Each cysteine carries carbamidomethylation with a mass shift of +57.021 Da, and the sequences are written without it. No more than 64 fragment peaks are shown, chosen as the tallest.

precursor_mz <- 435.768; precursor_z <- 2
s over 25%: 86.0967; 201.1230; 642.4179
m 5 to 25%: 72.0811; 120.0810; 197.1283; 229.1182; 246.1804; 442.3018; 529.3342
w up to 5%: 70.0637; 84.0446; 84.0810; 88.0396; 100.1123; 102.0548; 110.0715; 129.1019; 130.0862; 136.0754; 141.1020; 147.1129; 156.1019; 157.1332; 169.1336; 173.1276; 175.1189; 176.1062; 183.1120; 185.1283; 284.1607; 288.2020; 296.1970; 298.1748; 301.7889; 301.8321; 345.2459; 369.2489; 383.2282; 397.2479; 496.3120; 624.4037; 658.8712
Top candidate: DILSPVVK, probability 0.99
Calculated monoisotopic mass: 869.5222 Da | Matched intensity: 82% | Bonds covered: 6 of 7 | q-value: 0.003 | Protein: Fungal N-terminal domain-containing protein (SMACR_06076, A0A8S8ZQR6) | Species: Sordaria macrospora
Identified fragments:
- imm(P), 70.0637
- imm(V), 72.0811
- imm(K-NH3), 84.0810
- imm(L/I), 86.0967
- a1+, 88.0396
- y1-H2O+, 129.1019
- y1-NH3+, 130.0862
- y1+, 147.1129
- PV-CO internal, 169.1336
- PV internal, 197.1283
- a2+, 201.1230
- b2+, 229.1182
- y2+, 246.1804
- SPV internal, 284.1607
- PVV internal, 296.1970
- LSP internal, 298.1748
- y3+, 345.2459
- y7-H2O++, 369.2489
- SPVV internal, 383.2282
- y4+, 442.3018
- y5+, 529.3342
- y6-H2O+, 624.4037
- y6+, 642.4179

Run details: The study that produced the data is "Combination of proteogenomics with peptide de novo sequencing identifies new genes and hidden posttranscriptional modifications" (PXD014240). The analysed material came from Sordaria macrospora. Experimental condition: strain: R19027 (wild type); genotype: wild type; genome: PRJNA391581; material: mycelium; time: 7 days; medium: BMM liquid medium; method: trypsin digestion, pH 8. Proteolytic enzyme: trypsin.